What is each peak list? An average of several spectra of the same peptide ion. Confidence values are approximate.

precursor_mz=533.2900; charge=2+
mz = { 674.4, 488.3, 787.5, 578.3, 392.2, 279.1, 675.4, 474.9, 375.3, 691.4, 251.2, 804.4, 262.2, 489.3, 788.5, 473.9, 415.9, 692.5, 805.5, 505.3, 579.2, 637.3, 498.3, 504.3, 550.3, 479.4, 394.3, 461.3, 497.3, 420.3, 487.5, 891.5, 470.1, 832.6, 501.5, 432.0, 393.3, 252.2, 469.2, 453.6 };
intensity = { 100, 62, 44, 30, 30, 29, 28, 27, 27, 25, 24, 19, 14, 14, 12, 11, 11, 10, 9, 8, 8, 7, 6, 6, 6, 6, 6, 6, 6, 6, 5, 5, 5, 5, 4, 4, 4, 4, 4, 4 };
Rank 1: DYLWILSR [0.99]
Formula: C51H76N12O13
Theoretical neutral mass: 1064.5655 Da
Protein match: Outer membrane lipoprotein Blc (blc, P0A901)
Protein's organism: Escherichia coli
Order taken from the database: D1-Y2
Assigned peaks:
y2	262.2
y3	375.3
y4	488.3
y5	674.4
y6	787.5
y6++	394.3
b2	279.1
b3	392.2
b4	578.3
b5	691.4
b6	804.4
b7	891.5
a2	251.2
a4	550.3
b3 isotope	393.3
y4 isotope	489.3
b4 isotope	579.2
y5 isotope	675.4
b5 isotope	692.5
y6 isotope	788.5
b6 isotope	805.5

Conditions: The biological material was derived from Escherichia coli. The experiment used CID for fragmentation. Fragment tolerance: 0.5 m/z.